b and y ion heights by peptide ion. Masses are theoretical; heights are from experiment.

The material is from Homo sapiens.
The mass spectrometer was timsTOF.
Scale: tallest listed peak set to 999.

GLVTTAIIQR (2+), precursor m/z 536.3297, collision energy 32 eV
mz:371.229 int:229 b4
mz:416.262 int:215 y3
mz:529.346 int:317 y4
mz:600.383 int:355 y5
mz:701.430 int:589 y6
mz:802.478 int:999 y7
mz:901.547 int:248 y8

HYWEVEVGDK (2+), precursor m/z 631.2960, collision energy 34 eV
mz:262.140 int:442 y2
mz:301.130 int:389 b2
mz:319.161 int:463 y3
mz:418.230 int:121 y4
mz:487.209 int:321 b3
mz:547.272 int:242 y5
mz:616.251 int:163 b4
mz:646.341 int:210 y6
mz:715.320 int:520 b5
mz:775.383 int:363 y7
mz:844.362 int:436 b6
mz:961.463 int:999 y8
mz:1124.526 int:436 y9

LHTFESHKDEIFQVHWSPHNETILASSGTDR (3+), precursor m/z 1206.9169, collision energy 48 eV
mz:499.266 int:779 b4
mz:535.247 int:573 y5
mz:622.279 int:999 y6
mz:806.400 int:110 y8
mz:852.400 int:451 b7
mz:1149.575 int:597 y11
mz:1178.567 int:877 b19++
mz:1262.614 int:889 y22++

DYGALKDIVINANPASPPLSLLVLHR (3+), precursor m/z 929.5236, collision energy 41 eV
mz:425.262 int:78 y3
mz:572.864 int:999 y10++
mz:601.824 int:763 b11++
mz:616.380 int:578 y11++
mz:637.343 int:485 b12++
mz:637.414 int:378 y5
mz:694.364 int:785 b13++
mz:700.425 int:243 y13++
mz:757.446 int:635 y14++
mz:763.362 int:542 b7
mz:778.409 int:392 b15++
mz:837.531 int:435 y7
mz:975.520 int:385 b19++
mz:1047.667 int:471 y9
mz:1144.720 int:378 y10
mz:1231.752 int:136 y11
mz:1273.679 int:385 b12
mz:1302.789 int:164 y12

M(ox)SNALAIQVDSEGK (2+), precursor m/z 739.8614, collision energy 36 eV
mz:349.118 int:692 b3
mz:420.155 int:727 b4
mz:420.209 int:535 y4
mz:533.239 int:736 b5
mz:535.236 int:692 y5
mz:604.276 int:657 b6
mz:634.304 int:692 y6
mz:717.360 int:508 b7
mz:762.363 int:657 y7
mz:875.447 int:526 y8
mz:944.487 int:456 b9
mz:946.484 int:999 y9
mz:1059.568 int:683 y10
mz:1130.605 int:368 y11
mz:1244.648 int:350 y12
mz:1331.680 int:403 y13